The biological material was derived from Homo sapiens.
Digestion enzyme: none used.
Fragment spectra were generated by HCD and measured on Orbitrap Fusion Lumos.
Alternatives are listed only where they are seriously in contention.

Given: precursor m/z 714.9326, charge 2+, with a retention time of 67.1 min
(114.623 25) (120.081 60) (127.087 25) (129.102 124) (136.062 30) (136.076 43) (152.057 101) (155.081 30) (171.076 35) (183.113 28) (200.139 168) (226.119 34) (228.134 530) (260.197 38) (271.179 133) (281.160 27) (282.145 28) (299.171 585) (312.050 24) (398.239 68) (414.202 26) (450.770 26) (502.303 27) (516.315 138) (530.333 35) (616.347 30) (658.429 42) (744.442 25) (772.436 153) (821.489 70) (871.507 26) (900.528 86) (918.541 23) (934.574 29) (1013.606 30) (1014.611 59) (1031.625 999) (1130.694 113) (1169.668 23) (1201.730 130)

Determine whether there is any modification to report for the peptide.
No modification to report.

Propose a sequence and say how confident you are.
1) NLAVPLYKNGVKI, probability 0.99

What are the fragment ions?
Y immonium	136.076
a2+	200.139
b2+	228.134
y2+	260.197
a3+	271.179
b3-H2O+	281.160
b3-NH3+	282.145
b3+	299.171
b4+	398.239
internal-PLYK	502.303
y9++	516.315
y5+	530.333
internal-PLYKN	616.347
y6+	658.429
y7+	821.489
y8+	934.574
y9+	1031.625
y10+	1130.694
b11+	1169.668
y11+	1201.730

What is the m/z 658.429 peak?
m/z 658.429, ion y6+, the last 6 residues (KNGVKI), charge 1+.

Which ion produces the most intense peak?
The ion observed at m/z 1031.625 is y9+. It represents the last 9 residues (PLYKNGVKI), charge 1+.

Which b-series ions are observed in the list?
b2, b3, b4 and b11.